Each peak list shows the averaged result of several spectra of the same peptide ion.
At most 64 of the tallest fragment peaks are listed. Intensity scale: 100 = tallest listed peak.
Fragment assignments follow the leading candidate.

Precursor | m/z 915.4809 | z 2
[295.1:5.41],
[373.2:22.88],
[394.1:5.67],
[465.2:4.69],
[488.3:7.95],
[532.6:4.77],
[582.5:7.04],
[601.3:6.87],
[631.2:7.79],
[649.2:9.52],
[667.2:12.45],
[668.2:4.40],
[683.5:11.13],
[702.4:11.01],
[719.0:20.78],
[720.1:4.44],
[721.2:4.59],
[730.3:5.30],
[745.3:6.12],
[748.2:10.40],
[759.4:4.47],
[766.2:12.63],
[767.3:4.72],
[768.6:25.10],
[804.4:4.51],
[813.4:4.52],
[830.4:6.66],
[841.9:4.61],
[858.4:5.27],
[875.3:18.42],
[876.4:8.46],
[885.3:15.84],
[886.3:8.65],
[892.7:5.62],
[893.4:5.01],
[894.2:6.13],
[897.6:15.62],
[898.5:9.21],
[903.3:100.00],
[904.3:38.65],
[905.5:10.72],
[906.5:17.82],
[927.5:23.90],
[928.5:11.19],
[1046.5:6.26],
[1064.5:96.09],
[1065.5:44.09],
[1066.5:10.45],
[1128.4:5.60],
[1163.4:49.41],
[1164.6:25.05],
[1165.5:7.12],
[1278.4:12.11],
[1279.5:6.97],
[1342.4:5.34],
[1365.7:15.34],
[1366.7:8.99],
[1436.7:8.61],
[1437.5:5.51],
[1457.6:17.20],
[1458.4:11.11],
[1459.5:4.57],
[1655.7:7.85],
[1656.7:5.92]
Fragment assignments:
y_3 +VVR 373.2
y_4 +D 488.3
y_5 +L 601.3
y_6 +T 702.4
y_7 +Q 830.4
y_8 +P 927.5
y_9 +H 1064.5
y_9++ 532.6
y_10 +V 1163.4
y_10++ 582.5
y_11 +D 1278.4
y_12 +S 1365.7
y_12++ 683.5
y_13 +A 1436.7
y_13++ 719.0
y_14++ +V 768.6
y_15++ +F 841.9
b_2 +FF 295.1
b_3 +V 394.1
b_4 +A 465.2
b_6 +SD 667.2
b_7 +V 766.2
b_8 +H 903.3
b_10 +PQ 1128.4
b_12 +TL 1342.4
b_13 +D 1457.6
b_15 +VV 1655.7
y_7-NH3 813.4
y_9-H2O 1046.5
y_14-H2O++ 759.4
b_6-H2O 649.2
b_7-H2O 748.2
b_8-H2O 885.3
a_8 875.3
prec-H2O++ 906.5
b_6 13C 668.2
b_7 13C 767.3
b_8-H2O 13C 886.3
b_8 13C 904.3
y_8 13C 928.5
y_9 13C 1065.5
y_10 13C 1164.6
y_11 13C 1279.5
y_12 13C 1366.7
y_13 13C 1437.5
b_13 13C 1458.4
b_15 13C 1656.7
Top candidate: FFVASDVHPQTLDVVR - firm
Modifications: none | Formula: C84H128N22O24

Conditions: The sample originates from Escherichia coli. The peptide ions were fragmented by CID. Fragment tolerance: 0.5 m/z.